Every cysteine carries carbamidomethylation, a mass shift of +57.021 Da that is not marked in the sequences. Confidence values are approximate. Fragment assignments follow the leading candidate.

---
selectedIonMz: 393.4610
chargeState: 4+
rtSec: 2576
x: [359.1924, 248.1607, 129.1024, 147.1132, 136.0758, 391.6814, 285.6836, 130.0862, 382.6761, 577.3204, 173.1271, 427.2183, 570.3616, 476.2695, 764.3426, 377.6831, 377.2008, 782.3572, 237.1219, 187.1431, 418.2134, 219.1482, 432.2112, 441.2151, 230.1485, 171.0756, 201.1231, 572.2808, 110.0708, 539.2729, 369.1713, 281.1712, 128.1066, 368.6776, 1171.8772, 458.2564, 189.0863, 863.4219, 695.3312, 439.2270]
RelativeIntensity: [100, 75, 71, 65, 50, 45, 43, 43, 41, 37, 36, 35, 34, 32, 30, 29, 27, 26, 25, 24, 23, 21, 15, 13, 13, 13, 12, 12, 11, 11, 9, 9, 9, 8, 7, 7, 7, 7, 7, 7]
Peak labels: 147.1132 [y1], 248.1607 [y2], 377.2008 [y3], 476.2695 [y4], 577.3204 [y5], 201.1231 [b2], 695.3312 [b6], 782.3572 [b7], 391.6814 [b7^2], 441.2151 [b8^2], 129.1024 [y1-H2O], 130.0862 [y1-NH3], 230.1485 [y2-H2O], 359.1924 [y3-H2O], 458.2564 [y4-H2O], 764.3426 [b7-H2O], 382.6761 [b7-H2O^2], 863.4219 [b8-H2O], 432.2112 [b8-H2O^2], 539.2729 [b10-H2O^2], 173.1271 [a2], 110.0708 [imm(H)], 136.0758 [imm(Y)]
Peptide: VTYHGHSVITVETK
How sure: 99%
Chemical formula: C70H111N19O22
Bonds covered: 9 of 13
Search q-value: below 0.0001
Protein: UPF0173 metal-dependent hydrolase YtkL (ytkL, Q795U4)
Species: Bacillus subtilis

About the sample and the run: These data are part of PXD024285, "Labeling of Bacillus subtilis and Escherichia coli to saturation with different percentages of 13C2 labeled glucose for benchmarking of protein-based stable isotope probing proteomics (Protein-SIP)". Species in the dataset: Escherichia coli and Bacillus subtilis subsp. subtilis 6051-HGW. Benchmark for protein-based stable isotope probing: Escherichia coli and Bacillus subtilis pure cultures were grown to saturation labeling with glucose in which 0 to 10% was replaced by single-carbon labeled 13C2 glucose (eight levels, triplicate cultures). Proteomes were measured to test algorithms estimating 13C content of peptides. Proteins were cut into peptides with trypsin. The peptide ions were fragmented by HCD; the mass spectrometer was Q Exactive Plus.